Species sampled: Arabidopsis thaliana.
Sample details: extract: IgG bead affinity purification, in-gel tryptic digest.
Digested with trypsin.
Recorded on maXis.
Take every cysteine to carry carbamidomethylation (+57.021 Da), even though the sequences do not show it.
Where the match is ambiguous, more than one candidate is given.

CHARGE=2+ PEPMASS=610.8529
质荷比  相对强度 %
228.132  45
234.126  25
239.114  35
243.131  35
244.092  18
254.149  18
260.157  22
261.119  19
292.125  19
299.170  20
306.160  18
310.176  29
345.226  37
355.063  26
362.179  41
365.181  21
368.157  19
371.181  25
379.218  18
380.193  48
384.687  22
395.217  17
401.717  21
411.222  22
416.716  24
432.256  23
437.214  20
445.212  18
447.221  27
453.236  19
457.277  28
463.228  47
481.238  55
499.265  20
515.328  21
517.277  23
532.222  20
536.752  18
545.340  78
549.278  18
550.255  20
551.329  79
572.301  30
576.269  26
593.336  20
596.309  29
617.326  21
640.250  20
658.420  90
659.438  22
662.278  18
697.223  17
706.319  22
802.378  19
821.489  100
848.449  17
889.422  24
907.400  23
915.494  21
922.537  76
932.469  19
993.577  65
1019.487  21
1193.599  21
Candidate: LNATYIISVAR
Posterior probability: 0.99
Mods: none
Calculated mass: 1219.6925 Da
Mass error: -1.0 ppm
Explained intensity: 28%
Measured neutral mass: 1219.691 Da
Order not fixed by the main ion series: L1-N2, V9-R11
Fragment annotation: 821.49 y7 | 658.42 y6 | 545.34 y5 | 922.54 y8 | 993.58 y9 | 228.13 b2 | 345.23 y3 | 432.26 y4 | 299.17 b3